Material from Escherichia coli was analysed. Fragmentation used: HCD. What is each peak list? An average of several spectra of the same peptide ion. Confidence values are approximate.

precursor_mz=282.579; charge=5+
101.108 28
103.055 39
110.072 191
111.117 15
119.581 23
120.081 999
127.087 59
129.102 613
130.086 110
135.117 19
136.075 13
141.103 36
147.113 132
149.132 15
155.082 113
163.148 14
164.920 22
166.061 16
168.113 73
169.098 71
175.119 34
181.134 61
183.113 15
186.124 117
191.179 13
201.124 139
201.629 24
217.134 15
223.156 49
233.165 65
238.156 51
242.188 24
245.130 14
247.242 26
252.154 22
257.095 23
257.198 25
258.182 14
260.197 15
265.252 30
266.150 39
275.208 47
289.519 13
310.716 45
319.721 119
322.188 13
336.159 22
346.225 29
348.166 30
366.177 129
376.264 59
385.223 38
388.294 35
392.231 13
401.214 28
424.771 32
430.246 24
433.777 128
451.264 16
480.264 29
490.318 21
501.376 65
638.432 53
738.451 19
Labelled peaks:
147.113: y1
275.208: y2
388.294: y3
501.376: y4
638.432: y5
319.721: y5++
376.264: y6++
433.777: y7++
289.519: y7+++
490.318: y8++
186.124: b2
430.246: b4
129.102: y1-H2O
130.086: y1-NH3
257.198: y2-H2O
258.182: y2-NH3
424.771: y7-H2O++
168.113: b2-H2O
169.098: b2-NH3
266.150: b3-NH3
101.108: a1
127.087: int(GP-CO)
155.082: int(GP)
217.134: int(PF-CO)
242.188: int(LK)
245.130: int(PF)
366.177: int(DLH)
110.072: imm(H)
120.081: imm(F)
Best hit: KGPFIDLHLLKK, probability 99%
Modified residues: none
Chemical formula: C68H113N17O15
Calculated monoisotopic mass: 1407.8602 Da
Intensity explained: 76%
Cleavages seen: 9 of 11
Protein: Small ribosomal subunit protein uS19 (rpsS, P0A7U3)
Position in protein: 7-18
Species: Escherichia coli